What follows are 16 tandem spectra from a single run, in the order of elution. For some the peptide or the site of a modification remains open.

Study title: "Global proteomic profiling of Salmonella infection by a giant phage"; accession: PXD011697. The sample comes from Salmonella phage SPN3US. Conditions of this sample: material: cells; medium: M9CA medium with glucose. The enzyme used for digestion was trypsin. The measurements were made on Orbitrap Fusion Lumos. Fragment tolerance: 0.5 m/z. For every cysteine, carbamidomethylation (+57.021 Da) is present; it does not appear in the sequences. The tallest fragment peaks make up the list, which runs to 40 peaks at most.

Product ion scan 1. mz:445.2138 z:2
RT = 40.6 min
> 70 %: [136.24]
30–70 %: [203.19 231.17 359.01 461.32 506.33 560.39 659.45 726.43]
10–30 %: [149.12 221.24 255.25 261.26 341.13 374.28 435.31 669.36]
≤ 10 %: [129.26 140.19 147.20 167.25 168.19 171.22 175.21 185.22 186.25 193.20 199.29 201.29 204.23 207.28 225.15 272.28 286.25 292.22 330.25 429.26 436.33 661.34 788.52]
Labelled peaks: 175.21 (y1+); 193.20 (a2+); 203.19 (b2-H2O+); 221.24 (b2+); 255.25 (y2-NH3+); 272.28 (y2+); 435.31 (y3+); 506.33 (y4+); 669.36 (y5+); 726.43 (y6+)
Possible identities:
  YGYAYPR, 98%

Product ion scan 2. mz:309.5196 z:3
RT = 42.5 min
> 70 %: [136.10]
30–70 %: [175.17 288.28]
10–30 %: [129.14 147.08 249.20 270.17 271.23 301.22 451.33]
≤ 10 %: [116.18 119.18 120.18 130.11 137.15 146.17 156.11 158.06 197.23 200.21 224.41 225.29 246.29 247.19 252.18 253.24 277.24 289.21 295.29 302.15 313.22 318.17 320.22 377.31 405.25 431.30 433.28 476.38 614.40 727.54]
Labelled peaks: 136.10 (immonium Y); 175.17 (y1+); 200.21 (b2+); 270.17 (y2-H2O+); 271.23 (y2-NH3+); 288.28 (y2+); 295.29 (b3-H2O+); 313.22 (b3+); 320.22 (b5++); 433.28 (y3-H2O+); 451.33 (y3+); 476.38 (b4+); 614.40 (y4+); 727.54 (y5+)
Possible identities:
  AKLYYLR, 95%

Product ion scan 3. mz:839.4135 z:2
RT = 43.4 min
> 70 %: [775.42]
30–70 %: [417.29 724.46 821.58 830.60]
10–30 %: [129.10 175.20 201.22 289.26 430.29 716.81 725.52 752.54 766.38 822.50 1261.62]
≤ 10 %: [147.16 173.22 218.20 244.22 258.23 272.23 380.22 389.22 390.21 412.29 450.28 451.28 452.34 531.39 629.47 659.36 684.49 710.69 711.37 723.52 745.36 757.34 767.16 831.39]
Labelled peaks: no assignments
Possible identities: unidentified

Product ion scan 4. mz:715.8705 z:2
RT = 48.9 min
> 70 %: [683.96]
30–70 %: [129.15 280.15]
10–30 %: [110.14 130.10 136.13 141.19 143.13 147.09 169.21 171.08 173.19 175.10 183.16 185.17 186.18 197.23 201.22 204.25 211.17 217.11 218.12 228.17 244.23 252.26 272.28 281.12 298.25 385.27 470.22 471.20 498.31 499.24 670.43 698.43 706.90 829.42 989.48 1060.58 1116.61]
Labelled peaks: no assignments
Possible identities: not identified

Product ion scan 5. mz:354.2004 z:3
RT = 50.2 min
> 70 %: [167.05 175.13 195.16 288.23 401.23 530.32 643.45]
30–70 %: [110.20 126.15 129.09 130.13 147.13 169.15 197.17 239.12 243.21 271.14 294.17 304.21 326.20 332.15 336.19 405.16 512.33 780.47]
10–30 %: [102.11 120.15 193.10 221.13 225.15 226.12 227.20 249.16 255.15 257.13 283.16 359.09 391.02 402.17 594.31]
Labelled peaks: no assignments
Possible identities: unassigned

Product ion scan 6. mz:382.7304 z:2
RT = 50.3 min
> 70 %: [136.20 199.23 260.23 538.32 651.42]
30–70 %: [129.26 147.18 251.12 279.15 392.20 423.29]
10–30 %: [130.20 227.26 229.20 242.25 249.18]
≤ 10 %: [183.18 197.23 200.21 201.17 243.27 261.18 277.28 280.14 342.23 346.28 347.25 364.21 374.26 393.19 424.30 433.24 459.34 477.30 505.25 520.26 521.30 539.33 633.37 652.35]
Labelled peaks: no assignments
Possible identities: no reliable match

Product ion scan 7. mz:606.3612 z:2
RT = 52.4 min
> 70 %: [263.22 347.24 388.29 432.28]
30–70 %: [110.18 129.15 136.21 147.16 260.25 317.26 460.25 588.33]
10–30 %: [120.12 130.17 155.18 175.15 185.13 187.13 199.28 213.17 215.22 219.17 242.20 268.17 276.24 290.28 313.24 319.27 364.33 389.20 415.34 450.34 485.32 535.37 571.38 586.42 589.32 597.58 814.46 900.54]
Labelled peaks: no assignments
Possible identities: unassigned

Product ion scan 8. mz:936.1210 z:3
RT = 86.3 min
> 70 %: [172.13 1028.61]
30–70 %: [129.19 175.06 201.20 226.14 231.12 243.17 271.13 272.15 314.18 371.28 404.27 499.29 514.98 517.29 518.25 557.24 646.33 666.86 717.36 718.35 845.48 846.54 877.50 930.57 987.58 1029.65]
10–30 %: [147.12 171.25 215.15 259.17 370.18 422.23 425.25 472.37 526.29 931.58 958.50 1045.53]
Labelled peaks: no assignments
Possible identities: unassigned

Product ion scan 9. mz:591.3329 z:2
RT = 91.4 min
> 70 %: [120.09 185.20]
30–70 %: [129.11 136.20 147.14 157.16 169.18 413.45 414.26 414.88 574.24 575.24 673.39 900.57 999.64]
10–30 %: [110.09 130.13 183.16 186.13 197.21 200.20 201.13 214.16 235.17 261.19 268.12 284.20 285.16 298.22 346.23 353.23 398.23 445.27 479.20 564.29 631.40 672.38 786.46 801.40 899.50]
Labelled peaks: no assignments
Possible identities: unidentified

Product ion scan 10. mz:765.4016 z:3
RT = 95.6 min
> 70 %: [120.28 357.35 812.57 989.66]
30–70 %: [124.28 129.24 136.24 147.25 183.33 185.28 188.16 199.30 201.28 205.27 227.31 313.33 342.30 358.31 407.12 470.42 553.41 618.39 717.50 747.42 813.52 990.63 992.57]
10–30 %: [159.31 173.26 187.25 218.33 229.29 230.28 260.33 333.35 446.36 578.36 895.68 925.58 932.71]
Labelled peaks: no assignments
Possible identities: unassigned

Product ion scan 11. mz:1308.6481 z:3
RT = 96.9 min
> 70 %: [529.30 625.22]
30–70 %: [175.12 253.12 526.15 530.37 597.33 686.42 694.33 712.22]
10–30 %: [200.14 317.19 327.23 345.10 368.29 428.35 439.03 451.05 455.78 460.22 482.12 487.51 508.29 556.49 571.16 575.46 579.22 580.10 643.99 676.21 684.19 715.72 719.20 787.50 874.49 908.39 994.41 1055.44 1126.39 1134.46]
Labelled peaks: no assignments
Possible identities: unidentified

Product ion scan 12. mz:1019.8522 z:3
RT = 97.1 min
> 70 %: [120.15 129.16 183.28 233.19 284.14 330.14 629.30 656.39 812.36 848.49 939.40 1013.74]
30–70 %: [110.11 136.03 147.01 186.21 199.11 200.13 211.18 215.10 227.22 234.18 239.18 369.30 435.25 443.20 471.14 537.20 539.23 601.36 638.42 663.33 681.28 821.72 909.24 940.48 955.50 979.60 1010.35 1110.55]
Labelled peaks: no assignments
Possible identities: unassigned

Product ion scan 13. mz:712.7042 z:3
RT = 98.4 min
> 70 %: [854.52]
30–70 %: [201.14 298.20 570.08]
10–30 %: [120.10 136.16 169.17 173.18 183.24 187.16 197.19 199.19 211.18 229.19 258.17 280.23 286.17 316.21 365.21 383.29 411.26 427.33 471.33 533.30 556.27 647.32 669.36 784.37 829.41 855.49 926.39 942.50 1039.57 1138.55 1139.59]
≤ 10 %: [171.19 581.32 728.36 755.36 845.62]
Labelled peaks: no assignments
Possible identities: not identified

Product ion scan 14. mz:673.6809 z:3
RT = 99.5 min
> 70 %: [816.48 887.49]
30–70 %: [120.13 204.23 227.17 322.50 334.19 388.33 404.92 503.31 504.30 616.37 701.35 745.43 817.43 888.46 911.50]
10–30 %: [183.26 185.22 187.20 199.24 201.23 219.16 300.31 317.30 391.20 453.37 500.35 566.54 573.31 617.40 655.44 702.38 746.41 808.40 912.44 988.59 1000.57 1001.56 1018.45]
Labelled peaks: no assignments
Possible identities: none found

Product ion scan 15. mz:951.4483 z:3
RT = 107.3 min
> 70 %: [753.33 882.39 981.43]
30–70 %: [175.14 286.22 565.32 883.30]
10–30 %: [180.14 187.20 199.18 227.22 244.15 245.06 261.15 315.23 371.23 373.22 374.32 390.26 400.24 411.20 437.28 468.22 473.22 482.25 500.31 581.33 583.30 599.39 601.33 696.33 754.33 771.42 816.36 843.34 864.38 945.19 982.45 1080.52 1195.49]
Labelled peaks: no assignments
Possible identities: unknown

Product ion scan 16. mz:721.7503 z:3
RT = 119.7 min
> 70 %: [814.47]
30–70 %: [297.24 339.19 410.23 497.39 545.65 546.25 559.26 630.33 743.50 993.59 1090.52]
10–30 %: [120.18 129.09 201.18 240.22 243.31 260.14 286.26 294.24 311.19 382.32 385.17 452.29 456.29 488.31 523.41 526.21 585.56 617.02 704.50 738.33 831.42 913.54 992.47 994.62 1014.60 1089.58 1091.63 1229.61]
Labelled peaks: 240.22 (b2-H2O+); 385.17 (y3+); 456.29 (y4+); 585.56 (b5+)
Possible identities:
  KEEVVLASKVELEGPVALPR, 45%
  other, 55%